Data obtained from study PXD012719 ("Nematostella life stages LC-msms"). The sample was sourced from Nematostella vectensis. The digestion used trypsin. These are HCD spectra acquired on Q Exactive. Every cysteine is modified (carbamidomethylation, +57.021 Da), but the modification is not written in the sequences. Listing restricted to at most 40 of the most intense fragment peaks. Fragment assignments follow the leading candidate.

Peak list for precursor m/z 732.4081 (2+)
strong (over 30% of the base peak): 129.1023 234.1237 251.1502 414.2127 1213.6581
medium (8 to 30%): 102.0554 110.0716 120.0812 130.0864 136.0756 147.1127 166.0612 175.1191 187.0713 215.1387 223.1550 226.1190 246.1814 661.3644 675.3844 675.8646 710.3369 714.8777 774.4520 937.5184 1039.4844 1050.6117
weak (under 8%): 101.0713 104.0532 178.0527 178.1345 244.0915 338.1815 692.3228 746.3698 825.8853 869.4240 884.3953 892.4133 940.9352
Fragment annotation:
y(1): 147.11
y(2): 246.18
y(6): 675.38
y(7): 774.45
y(8): 937.52
y(10): 1213.66
y(11)++: 675.86
b(2): 251.15
b(3): 414.21
y(1)-H2O: 129.10
y(1)-NH3: 130.09
a(2): 223.16
H immonium: 110.07
Y immonium: 136.08
Putative IDs: {"LHYIYVCLGVVK": 0.99}
Elemental formula: C70H110N16O16S | Bond coverage: 8 of 11 | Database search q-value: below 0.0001 | Observed mass: 1462.802 Da | Residues whose order the peaks leave open: C7-V10